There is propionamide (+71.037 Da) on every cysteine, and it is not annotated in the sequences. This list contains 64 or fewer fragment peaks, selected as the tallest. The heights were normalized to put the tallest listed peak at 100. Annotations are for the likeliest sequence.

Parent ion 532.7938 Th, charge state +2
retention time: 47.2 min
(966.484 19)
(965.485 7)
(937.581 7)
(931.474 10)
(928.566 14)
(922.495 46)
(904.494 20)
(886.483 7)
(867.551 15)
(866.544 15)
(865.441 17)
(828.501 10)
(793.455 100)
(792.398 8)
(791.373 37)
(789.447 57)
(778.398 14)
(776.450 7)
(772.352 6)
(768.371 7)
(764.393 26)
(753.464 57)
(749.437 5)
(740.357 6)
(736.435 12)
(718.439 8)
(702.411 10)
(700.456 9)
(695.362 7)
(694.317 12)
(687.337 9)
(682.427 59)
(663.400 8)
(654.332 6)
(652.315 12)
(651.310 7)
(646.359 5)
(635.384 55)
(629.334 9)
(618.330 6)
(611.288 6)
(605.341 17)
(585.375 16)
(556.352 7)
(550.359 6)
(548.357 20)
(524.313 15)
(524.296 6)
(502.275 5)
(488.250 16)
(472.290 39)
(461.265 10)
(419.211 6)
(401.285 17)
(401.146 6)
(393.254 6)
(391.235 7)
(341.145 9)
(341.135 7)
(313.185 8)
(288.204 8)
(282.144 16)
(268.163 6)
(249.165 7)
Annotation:
- 288.204: y2+
- 401.285: y3+
- 548.357: y4+
- 635.384: y5+
- 736.435: y6+
- 793.455: y7+
- 922.495: y8+
- 904.494: y8-H2O+
What it could be:
1. AAEGTSFLLR | 0.99
Modified residues: none
Elemental formula: C47H77N13O15
Intensity explained: 27%
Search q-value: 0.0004
From protein: Metal transporter CNNM1 (CNNM1, Q9NRU3)
Taxon: Homo sapiens
Stretches of unproven order: L9-R10

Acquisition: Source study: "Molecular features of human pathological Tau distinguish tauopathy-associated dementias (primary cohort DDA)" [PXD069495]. The sample under study is from Homo sapiens. The protein sample was treated with trypsin for digestion. For these measurements the instrument was timsTOF Pro.